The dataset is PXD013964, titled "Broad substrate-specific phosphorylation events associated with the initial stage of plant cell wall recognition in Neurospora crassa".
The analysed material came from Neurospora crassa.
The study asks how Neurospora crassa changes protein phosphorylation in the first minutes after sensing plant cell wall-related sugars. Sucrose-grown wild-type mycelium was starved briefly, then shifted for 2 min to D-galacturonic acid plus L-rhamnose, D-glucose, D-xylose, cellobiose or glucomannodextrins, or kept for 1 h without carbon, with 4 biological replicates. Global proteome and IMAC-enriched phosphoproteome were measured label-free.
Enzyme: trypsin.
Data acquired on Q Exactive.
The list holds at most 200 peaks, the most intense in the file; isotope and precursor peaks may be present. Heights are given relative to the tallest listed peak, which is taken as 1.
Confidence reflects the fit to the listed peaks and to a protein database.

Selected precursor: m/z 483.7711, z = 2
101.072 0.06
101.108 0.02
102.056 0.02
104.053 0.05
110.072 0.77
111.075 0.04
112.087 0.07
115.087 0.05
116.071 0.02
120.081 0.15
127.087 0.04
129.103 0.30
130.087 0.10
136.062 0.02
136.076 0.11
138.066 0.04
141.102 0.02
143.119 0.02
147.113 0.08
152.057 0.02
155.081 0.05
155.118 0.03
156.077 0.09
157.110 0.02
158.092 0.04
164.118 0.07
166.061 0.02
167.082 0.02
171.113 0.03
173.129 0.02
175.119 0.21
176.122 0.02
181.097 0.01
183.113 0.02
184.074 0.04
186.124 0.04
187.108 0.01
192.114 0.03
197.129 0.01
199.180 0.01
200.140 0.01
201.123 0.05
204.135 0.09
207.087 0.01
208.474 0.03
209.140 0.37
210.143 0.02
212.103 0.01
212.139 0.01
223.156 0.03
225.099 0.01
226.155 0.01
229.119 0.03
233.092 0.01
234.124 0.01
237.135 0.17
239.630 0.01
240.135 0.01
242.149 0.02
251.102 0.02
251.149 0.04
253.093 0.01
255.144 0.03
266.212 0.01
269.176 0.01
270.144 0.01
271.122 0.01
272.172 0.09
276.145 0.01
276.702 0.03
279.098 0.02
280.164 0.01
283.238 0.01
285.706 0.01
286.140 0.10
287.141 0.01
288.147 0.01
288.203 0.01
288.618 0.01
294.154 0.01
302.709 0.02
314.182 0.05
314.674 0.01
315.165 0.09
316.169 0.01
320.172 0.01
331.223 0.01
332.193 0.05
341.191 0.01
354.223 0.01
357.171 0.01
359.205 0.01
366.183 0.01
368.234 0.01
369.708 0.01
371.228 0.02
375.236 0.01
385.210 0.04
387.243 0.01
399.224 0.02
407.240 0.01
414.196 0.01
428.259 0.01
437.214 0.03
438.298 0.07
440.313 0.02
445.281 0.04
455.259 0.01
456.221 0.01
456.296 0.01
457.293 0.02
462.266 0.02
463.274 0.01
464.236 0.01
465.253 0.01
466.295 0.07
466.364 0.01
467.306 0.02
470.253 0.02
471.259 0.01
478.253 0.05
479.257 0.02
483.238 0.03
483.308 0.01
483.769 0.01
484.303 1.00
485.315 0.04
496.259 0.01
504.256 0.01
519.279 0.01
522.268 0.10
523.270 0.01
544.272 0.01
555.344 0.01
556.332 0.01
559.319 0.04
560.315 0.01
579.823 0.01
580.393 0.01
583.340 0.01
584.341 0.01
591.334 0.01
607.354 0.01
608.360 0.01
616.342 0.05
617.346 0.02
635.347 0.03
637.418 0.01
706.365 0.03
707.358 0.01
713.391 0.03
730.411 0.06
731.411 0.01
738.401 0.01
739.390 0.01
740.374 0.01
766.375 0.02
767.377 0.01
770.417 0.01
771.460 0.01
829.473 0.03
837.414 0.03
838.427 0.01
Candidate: HVGLDIQGK, confident
Elemental formula: C42H71N13O13
Calculated mass: 965.5294 Da
Error: -1.8 ppm
Cleavages seen: 8 of 8
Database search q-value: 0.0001
Protein's organism: Neurospora crassa
Observed mass: 965.528 Da
Fragment assignments:
m/z 101.072: Imm-Q
m/z 101.108: Imm-K
m/z 110.072: Imm-H
m/z 111.075: Imm-H isotope
m/z 129.103: y1-H2O
m/z 130.087: y1-NH3
m/z 147.113: y1
m/z 186.124: y2-H2O
m/z 187.108: y2-NH3
m/z 204.135: y2
m/z 209.140: a2
m/z 210.143: a2 isotope
m/z 237.135: b2
m/z 276.145: b3-H2O
m/z 286.140: int. GLD
m/z 287.141: int. GLD isotope
m/z 294.154: b3
m/z 314.182: y3-H2O
m/z 315.165: y3-NH3
m/z 316.169: y3-NH3 isotope
m/z 332.193: y3
m/z 385.210: int. VGLD
m/z 399.224: int. GLDI
m/z 407.240: b4
m/z 414.196: int. DIQG
m/z 445.281: y4
m/z 483.769: prec 2+
m/z 504.256: b5-H2O
m/z 522.268: b5
m/z 523.270: b5 isotope
m/z 607.354: a6
m/z 635.347: b6
m/z 713.391: y7-NH3
m/z 730.411: y7
m/z 731.411: y7 isotope
m/z 829.473: y8